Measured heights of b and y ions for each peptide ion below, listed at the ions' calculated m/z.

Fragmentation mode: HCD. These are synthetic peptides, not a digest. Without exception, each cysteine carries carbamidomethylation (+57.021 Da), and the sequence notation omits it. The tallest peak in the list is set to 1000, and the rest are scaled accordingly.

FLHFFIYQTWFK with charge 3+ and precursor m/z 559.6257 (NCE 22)
BEGIN PEAKS
147.113(71) (y1)
291.158(33) (y4 2+)
294.181(110) (y2)
346.681(81) (b5 2+)
355.187(126) (y5 2+)
398.219(28) (b3)
403.223(103) (b6 2+)
436.719(428) (y6 2+)
480.261(164) (y3)
484.755(226) (b7 2+)
493.261(92) (y7 2+)
545.287(120) (b4)
548.784(83) (b8 2+)
581.308(831) (y4)
599.308(71) (b9 2+)
692.348(866) (b10 2+)
692.355(866) (b5)
708.859(89) (y10 2+)
709.367(911) (y5)
805.440(1000) (b6)
872.430(722) (y6)
968.503(173) (b7)
985.514(41) (y7)
END PEAKS

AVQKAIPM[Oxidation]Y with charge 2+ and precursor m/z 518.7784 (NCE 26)
BEGIN PEAKS
171.113(153) (b2)
182.081(122) (y1)
299.171(66) (b3)
306.197(3) (b6 2+)
329.117(82) (y2)
354.724(147) (b7 2+)
426.169(1000) (y3)
427.266(33) (b4)
428.241(118) (b8 2+)
433.726(55) (y7 2+)
483.260(21) (y8 2+)
498.303(169) (b5)
539.253(25) (y4)
610.291(5) (y5)
611.388(610) (b6)
708.440(29) (b7)
738.385(62) (y6)
855.476(104) (b8)
866.444(171) (y7)
END PEAKS

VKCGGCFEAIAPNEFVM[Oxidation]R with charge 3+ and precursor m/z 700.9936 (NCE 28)
BEGIN PEAKS
175.119(56) (y1)
228.171(41) (b2)
322.154(30) (y2)
421.223(47) (y3)
454.718(984) (y7 2+)
469.697(124) (b8 2+)
490.237(278) (y8 2+)
505.215(310) (b9 2+)
561.757(50) (b10 2+)
568.291(114) (y4)
597.276(28) (b11 2+)
662.275(34) (b6)
697.334(96) (y5)
809.343(29) (b7)
811.377(120) (y6)
908.429(1000) (y7)
938.386(65) (b8)
979.467(351) (y8)
1009.423(420) (b9)
1092.551(53) (y9)
1122.507(130) (b10)
1163.588(30) (y10)
1193.544(199) (b11)
END PEAKS

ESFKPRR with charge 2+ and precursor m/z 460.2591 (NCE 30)
BEGIN PEAKS
175.119(1000) (y1)
217.082(69) (b2)
278.688(88) (y4 2+)
352.222(272) (y5 2+)
373.203(55) (b6 2+)
395.738(900) (y6 2+)
428.273(515) (y3)
556.368(87) (y4)
703.436(81) (y5)
745.399(296) (b6)
END PEAKS

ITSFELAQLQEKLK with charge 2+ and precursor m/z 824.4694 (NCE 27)
BEGIN PEAKS
147.113(167) (y1)
215.139(230) (b2)
260.197(145) (y2)
302.171(47) (b3)
388.292(191) (y3)
517.334(154) (y4)
535.832(89) (y9 2+)
578.282(306) (b5)
600.353(72) (y10 2+)
645.393(232) (y5)
673.888(307) (y11 2+)
691.366(126) (b6)
717.404(1000) (y12 2+)
758.477(318) (y6)
762.403(89) (b7)
767.927(626) (y13 2+)
886.536(423) (y7)
890.462(126) (b8)
957.573(850) (y8)
1003.546(95) (b9)
1070.657(607) (y9)
1131.604(57) (b10)
1199.699(417) (y10)
1260.647(88) (b11)
1346.768(150) (y11)
1433.800(386) (y12)
1501.826(96) (b13)
END PEAKS

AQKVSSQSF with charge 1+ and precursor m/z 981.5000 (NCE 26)
BEGIN PEAKS
200.103(167) (b2)
328.198(301) (b3)
381.177(24) (y3)
427.266(1000) (b4)
514.298(428) (b5)
555.241(66) (y5)
601.330(262) (b6)
654.309(185) (y6)
729.389(644) (b7)
782.404(524) (y7)
816.421(518) (b8)
END PEAKS

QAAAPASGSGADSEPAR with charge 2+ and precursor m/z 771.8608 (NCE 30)
BEGIN PEAKS
175.119(383) (y1)
200.103(210) (b2)
271.140(373) (b3)
342.177(231) (b4)
343.209(52) (y3)
559.283(134) (y5)
601.276(569) (y13 2+)
636.794(115) (y14 2+)
745.348(55) (y7)
802.369(62) (y8)
889.401(78) (y9)
946.422(123) (y10)
1033.454(218) (y11)
1104.492(83) (y12)
1201.544(1000) (y13)
1272.582(130) (y14)
1343.619(158) (y15)
END PEAKS

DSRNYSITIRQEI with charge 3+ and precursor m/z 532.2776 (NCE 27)
BEGIN PEAKS
132.102(151) (y1)
203.066(12) (b2)
261.145(6) (y2)
318.640(37) (b5 2+)
329.698(23) (y5 2+)
359.167(10) (b3)
362.156(216) (b6 2+)
380.222(158) (y6 2+)
389.203(14) (y3)
418.698(29) (b7 2+)
436.764(38) (y7 2+)
469.222(138) (b8 2+)
473.210(44) (b4)
545.304(256) (y4)
603.815(80) (b10 2+)
636.274(127) (b5)
658.388(381) (y5)
667.844(102) (b11 2+)
696.883(9) (y11 2+)
723.306(579) (b6)
732.365(470) (b12 2+)
740.399(6) (y12 2+)
759.436(1000) (y6)
836.390(236) (b7)
872.520(162) (y7)
937.437(43) (b8)
959.552(29) (y8)
END PEAKS

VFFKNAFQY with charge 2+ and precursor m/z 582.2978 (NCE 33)
BEGIN PEAKS
182.081(1000) (y1)
247.144(922) (b2)
310.140(301) (y2)
394.213(98) (b3)
522.307(54) (b4)
636.350(122) (b5)
707.388(597) (b6)
770.383(283) (y6)
854.456(380) (b7)
917.452(742) (y7)
982.515(105) (b8)
1064.520(154) (y8)
END PEAKS

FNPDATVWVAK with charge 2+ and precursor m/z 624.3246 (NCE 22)
BEGIN PEAKS
147.113(9) (y1)
218.150(19) (y2)
262.119(476) (b2)
317.218(8) (y3)
474.198(4) (b4)
493.769(1000) (y9 2+)
503.298(29) (y4)
545.235(8) (b5)
550.790(45) (y10 2+)
602.366(18) (y5)
703.414(45) (y6)
745.352(4) (b7)
774.451(34) (y7)
889.478(31) (y8)
986.531(755) (y9)
1030.499(3) (b9)
1100.573(4) (y10)
END PEAKS